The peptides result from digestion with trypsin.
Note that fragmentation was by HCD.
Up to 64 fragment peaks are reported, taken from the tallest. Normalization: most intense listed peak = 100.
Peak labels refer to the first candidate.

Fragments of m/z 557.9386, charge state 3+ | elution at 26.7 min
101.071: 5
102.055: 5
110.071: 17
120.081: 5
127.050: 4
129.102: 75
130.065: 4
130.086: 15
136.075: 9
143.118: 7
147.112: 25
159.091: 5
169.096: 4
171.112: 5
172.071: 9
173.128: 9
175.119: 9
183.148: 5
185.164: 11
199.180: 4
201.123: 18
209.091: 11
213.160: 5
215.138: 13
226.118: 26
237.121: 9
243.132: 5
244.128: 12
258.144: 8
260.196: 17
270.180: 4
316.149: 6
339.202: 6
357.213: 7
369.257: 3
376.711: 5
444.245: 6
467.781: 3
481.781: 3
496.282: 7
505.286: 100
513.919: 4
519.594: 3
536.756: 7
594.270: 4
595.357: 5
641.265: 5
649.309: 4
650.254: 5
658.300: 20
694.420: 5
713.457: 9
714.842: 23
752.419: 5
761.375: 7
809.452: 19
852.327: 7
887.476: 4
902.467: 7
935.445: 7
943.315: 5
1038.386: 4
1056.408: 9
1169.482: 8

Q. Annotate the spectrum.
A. imm(E) = 102.055; imm(H) = 110.071; y(1)-H2O = 129.102; y(1)-NH3 = 130.086; y(1) = 147.112; b(2)-H2O = 226.118; b(2) = 244.128; y(2) = 260.196; b(3)-H2O = 339.202; b(3) = 357.213; y(14)(3+) = 519.594; y(9)(2+) = 536.756; y(10)(2+) = 594.270; b(12)-H2O(2+) = 641.265; y(12)(2+) = 658.300; y(13)(2+) = 714.842; y(8) = 935.445

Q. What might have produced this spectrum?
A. DKLGADHC[Carbamidomethyl]EDSAILK
Conf.: very strong